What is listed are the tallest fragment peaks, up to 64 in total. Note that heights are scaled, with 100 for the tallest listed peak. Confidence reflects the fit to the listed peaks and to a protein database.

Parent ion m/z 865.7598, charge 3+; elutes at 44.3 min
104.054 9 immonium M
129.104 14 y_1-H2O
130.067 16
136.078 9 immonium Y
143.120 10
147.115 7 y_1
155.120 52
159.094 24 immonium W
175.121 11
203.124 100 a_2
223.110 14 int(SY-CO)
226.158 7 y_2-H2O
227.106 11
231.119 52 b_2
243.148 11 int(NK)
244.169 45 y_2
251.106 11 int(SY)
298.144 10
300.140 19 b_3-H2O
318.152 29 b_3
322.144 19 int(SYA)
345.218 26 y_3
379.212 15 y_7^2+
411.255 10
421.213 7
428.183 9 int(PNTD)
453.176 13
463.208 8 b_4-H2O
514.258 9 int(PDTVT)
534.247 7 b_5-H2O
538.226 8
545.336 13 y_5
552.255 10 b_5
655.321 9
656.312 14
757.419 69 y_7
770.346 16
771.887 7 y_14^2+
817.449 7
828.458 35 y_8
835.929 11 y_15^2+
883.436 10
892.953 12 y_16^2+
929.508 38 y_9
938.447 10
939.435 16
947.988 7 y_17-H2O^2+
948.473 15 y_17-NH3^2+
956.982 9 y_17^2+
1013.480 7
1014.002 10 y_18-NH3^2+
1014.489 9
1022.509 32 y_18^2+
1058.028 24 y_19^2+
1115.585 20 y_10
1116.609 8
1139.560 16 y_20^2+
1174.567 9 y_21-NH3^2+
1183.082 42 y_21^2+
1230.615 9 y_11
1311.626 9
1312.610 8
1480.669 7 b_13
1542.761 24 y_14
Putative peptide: VMSYAMQNKPNTDWTAPDTVTPK
Chance of being right: 99%
Modified residues: none | Chemical formula: C113H175N29O37S2 | Theoretical neutral mass: 2594.2145 Da | Mass error: +16.6 ppm | Explained intensity: 76% | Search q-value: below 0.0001 | Stretches of unproven order: V1-M2, P10-T12, P17-D18, T19-V20

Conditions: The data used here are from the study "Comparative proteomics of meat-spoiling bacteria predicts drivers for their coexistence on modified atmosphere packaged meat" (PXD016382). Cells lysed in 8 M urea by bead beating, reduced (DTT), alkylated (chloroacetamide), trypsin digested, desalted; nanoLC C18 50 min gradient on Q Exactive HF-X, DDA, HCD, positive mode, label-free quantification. The sample: material: bacterial cells; medium: meat simulation medium; time: exponential growth phase. The digestion used trypsin. Tandem mass spectra were obtained on Q Exactive HF-X by means of HCD fragmentation.